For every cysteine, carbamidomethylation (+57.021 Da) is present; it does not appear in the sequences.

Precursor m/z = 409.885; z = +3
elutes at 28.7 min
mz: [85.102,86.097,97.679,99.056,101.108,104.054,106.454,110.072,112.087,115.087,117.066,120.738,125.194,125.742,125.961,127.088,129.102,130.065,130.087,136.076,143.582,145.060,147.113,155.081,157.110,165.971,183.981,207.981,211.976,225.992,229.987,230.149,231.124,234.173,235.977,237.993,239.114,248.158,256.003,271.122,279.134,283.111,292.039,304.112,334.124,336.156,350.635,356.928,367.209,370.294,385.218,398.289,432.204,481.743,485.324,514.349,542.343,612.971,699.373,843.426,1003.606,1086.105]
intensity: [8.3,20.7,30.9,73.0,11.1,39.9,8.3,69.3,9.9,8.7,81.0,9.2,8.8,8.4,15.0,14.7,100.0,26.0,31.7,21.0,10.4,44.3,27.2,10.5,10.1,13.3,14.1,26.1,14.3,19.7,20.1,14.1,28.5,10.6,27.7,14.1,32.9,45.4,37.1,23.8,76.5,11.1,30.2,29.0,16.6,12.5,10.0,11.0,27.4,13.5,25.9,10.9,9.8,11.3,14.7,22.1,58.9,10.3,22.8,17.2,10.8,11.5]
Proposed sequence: GSMRPWKHTK
Confidence: secure
Modifications: none | Chemical formula: C54H86N18O13S | Intensity explained: 38% | Bond coverage: 5 of 9 | From protein: Uncharacterized protein (LtaPh_2005800, A0A640KL05) | Organism: Leishmania tarentolae | Neutral mass: 1226.633 Da | Stretches of unproven order: G1-S2, M3-R4, P5-K7
Fragment annotation: 101.108 K immonium | 104.054 M immonium | 110.072 H immonium | 112.087 R-NH3 immonium | 117.066 a2 | 129.102 y1-H2O | 130.087 y1-NH3 | 145.060 b2 | 147.113 y1 | 230.149 y2-H2O | 248.158 y2 | 367.209 y3-H2O | 385.218 y3 | 432.204 b4 | 481.743 b8-H2O^2 | 843.426 b7

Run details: Organisms in this study: Leishmania tarentolae and Trypanosoma cruzi cruzi. Protein cleavage by trypsin. Instrument and fragmentation method: Q Exactive, HCD.